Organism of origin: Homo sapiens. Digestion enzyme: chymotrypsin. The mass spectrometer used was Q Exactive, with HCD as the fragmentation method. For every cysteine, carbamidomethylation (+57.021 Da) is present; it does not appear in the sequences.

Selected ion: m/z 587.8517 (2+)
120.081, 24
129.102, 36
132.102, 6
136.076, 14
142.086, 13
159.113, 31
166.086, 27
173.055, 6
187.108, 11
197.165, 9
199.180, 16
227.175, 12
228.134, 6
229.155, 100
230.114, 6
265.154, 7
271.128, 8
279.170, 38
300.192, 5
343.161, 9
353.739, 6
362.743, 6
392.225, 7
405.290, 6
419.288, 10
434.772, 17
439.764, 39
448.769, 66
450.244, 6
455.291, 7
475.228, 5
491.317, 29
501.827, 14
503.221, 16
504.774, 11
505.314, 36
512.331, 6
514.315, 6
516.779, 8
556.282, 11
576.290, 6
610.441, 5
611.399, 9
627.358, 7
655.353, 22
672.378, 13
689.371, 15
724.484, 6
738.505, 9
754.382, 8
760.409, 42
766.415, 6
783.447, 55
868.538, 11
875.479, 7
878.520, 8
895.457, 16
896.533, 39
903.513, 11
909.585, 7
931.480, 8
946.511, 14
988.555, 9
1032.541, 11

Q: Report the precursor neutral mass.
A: Applying (m/z − 1.00728) × 2 yields 1173.689 Da.

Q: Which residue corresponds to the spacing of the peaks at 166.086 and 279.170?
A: Difference 113.084, in line with leucine or isoleucine (L/I) (residue mass 113.084).

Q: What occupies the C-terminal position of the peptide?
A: Phenylalanine, F.

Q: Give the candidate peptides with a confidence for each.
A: GDVQRVKILF [firm]

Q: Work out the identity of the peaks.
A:
448.769	b8++
783.447	b7
896.533	b8
439.764	b8-H2O++
279.170	y2
505.314	b9++
166.086	y1
120.081	F immonium
655.353	b6
501.827	y8++
556.282	b5
868.538	a8
343.161	internal-DVQ
878.520	b8-H2O
392.225	b7++
627.358	a6
766.415	b7-NH3
173.055	b2
512.331	internal-QRVK

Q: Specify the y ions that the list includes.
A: y1, y2 and y8.

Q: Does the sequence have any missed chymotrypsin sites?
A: Yes; the enzyme missed 1, after L9.